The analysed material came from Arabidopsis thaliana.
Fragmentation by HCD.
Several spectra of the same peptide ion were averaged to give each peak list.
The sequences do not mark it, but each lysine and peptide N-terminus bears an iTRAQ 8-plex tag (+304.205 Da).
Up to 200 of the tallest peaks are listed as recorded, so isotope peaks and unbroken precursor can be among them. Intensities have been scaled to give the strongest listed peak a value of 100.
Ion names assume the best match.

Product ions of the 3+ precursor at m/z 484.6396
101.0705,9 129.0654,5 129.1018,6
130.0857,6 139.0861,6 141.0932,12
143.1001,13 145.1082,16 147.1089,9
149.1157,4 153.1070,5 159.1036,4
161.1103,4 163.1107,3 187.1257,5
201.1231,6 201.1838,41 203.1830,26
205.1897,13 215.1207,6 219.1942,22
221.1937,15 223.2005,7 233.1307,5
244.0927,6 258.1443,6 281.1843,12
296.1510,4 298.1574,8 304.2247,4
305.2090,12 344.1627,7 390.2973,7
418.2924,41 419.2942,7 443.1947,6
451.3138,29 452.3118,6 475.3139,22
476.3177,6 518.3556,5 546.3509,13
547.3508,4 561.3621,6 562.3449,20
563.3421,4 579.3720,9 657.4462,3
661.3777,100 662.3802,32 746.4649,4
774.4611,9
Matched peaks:
ion	m/z
y1	451.3138
y2	579.3720
b1	418.2924
b2	475.3139
b3	546.3509
b4	661.3777
b5	774.4611
y2-H2O	561.3621
y2-NH3	562.3449
a1	390.2973
a3	518.3556
a5	746.4649
GA internal	129.0654
GAD internal	244.0927
Imm-Q	101.0705
cleaved tag	305.2090
b1 isotope	419.2942
y1 isotope	452.3118
b2 isotope	476.3177
b3 isotope	547.3508
y2-NH3 isotope	563.3421
b4 isotope	662.3802
Top hit: LGADIVQK (99%)
Elemental formula: C51[13C]14H114N16[15N]2O18 | Calculated monoisotopic mass: 1450.8969 Da | Explained intensity: 56% | Cleavages seen: 7 of 7 | Organism: Arabidopsis thaliana | Residues the ladder does not order: none